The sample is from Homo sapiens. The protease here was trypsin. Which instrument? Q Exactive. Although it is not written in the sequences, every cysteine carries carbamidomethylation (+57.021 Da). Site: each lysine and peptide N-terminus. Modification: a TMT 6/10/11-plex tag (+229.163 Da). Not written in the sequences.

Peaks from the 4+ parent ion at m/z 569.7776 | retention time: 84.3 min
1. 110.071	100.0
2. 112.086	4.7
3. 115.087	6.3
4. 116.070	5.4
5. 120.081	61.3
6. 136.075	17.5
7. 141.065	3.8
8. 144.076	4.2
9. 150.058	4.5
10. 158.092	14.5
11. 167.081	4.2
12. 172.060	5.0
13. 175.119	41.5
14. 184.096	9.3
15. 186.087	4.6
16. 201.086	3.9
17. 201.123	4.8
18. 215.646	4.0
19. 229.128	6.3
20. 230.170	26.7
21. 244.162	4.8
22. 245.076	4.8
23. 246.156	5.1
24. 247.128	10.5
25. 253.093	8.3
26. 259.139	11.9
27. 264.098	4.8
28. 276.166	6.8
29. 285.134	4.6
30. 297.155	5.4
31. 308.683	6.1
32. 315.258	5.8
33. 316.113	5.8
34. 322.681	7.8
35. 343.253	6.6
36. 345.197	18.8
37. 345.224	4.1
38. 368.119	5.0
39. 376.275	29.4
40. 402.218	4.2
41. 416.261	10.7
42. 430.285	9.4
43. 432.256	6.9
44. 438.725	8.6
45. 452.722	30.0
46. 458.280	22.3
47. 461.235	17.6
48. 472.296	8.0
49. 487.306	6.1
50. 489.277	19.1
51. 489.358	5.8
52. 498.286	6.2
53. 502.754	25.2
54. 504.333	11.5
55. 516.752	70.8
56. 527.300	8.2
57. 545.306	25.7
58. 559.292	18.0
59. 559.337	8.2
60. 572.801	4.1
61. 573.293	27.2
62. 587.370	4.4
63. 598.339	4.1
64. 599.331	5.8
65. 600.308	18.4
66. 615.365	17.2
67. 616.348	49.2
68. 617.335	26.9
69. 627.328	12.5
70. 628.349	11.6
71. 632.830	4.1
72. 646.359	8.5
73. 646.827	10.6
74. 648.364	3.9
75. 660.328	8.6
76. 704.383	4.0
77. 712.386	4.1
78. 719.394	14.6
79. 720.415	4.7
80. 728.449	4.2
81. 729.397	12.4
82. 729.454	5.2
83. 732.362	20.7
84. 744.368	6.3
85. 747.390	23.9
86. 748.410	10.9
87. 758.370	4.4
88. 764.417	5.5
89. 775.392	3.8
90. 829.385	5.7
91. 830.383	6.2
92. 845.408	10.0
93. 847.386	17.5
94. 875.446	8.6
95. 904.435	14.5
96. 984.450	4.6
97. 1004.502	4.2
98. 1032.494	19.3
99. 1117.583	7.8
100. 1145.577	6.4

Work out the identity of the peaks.
175.119 → y(1)
276.166 → y(2)
432.256 → y(4)
489.277 → y(5)
617.335 → y(6)
732.362 → y(7)
847.386 → y(8)
984.450 → y(9)
322.681 → b(3)(2+)
775.392 → b(4)
904.435 → b(5)
452.722 → b(5)(2+)
1032.494 → b(6)
516.752 → b(6)(2+)
1145.577 → b(7)
573.293 → b(7)(2+)
646.827 → b(8)(2+)
830.383 → b(11)(2+)
158.092 → y(1)-NH3
259.139 → y(2)-NH3
600.308 → y(6)-NH3
829.385 → y(8)-H2O
498.286 → b(2)-NH3
627.328 → b(3)-NH3
758.370 → b(4)-NH3
1004.502 → a(6)
1117.583 → a(7)
186.087 → int(QG)
201.123 → int(VT)
253.093 → int(HD)
285.134 → int(FH)
368.119 → int(HDD)
110.071 → immonium H
112.086 → immonium R-NH3
120.081 → immonium F
230.170 → tag ion

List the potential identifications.
REEMEQLFHDDQGGVTR
Est. probability: 99%